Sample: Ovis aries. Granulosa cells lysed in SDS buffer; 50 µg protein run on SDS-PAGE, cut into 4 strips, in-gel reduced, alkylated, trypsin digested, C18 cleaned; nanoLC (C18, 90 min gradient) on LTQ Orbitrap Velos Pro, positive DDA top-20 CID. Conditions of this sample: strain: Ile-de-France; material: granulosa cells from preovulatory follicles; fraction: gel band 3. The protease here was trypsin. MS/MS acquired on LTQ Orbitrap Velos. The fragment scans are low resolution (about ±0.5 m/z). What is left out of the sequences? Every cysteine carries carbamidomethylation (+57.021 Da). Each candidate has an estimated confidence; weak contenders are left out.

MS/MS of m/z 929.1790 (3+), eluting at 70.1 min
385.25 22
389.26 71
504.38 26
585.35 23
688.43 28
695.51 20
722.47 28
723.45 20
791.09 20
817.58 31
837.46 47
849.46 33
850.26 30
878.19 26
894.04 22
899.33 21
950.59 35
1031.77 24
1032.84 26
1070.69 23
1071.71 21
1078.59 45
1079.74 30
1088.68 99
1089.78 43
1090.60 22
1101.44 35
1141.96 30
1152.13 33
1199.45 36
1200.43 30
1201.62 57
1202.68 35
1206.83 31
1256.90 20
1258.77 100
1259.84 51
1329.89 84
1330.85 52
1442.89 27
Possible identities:
1. GVVEVTHDLQKHLAGLGLTEAIDKNK (confidence 99%)
Formula: C122H205N35O39; Monoisotopic mass: 2784.5134 Da; Intensity explained: 81%; Cleavages seen: 16 of 25; Residues the ladder does not order: G1-E4, V5-T6, G15-L16, L18-T19, A21-I22, K24-K26
Interpreted peaks:
1258.77	y12
1088.68	y10
1329.89	y13
389.26	y3
1201.62	y11 or y22^2
1330.85	y13 M+1
1259.84	y12 M+1
837.46	b8
1078.59	b10
1089.78	y10 M+1
1199.45	b23^2
1101.44	y20^2
950.59	b9
849.46	b16^2
1206.83	b11
817.58	y7
1141.96	b22^2
1079.74	b10 M+1
688.43	y6
722.47	b7
1442.89	y14
504.38	y4
1032.84	y19^2
878.19	b17^2
1031.77	y9
585.35	b6
1070.69	y10-H2O
385.25	b4
1256.90	y23-H2O^2